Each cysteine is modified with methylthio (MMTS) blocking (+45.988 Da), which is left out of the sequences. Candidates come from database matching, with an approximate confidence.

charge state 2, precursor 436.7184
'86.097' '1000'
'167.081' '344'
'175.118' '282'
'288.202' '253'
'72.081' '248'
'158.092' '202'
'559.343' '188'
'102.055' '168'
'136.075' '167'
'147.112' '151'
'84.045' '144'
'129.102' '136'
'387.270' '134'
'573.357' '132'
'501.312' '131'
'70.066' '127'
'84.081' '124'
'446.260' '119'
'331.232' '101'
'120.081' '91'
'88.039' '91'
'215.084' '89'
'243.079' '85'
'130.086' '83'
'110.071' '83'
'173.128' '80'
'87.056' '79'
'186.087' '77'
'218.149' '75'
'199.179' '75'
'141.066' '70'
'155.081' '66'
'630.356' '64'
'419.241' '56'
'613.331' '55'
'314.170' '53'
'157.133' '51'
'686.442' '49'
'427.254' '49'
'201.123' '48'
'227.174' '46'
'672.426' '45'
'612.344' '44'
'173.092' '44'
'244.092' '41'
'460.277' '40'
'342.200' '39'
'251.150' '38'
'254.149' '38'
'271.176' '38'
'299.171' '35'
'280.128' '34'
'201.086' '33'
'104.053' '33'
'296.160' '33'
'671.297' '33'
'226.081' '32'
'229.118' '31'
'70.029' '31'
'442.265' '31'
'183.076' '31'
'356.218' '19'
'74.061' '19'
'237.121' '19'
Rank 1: [Gln->pyro-Glu]-QMENVLR (prob. 0.99)
Molecular formula: C36H61N11O12S
Mass error: +0.1 ppm
Matched intensity: 48%
Precursor neutral mass: 871.422 Da
Peaks accounted for:
72.081 V immonium
84.045 a_1
86.097 L/I immonium
87.056 N immonium
102.055 E immonium
104.053 M immonium
158.092 y_1-17
175.118 y_1
215.084 a_2
226.081 EN-18 internal
243.079 b_2
244.092 EN internal
271.176 y_2-17
288.202 y_2
387.270 y_3
501.312 y_4
612.344 y_5-18
613.331 y_5-17
630.356 y_5

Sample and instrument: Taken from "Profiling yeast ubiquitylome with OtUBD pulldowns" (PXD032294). The sample was taken from Saccharomyces cerevisiae. Cleaved with trypsin. The experiment used Q Exactive as its mass spectrometer.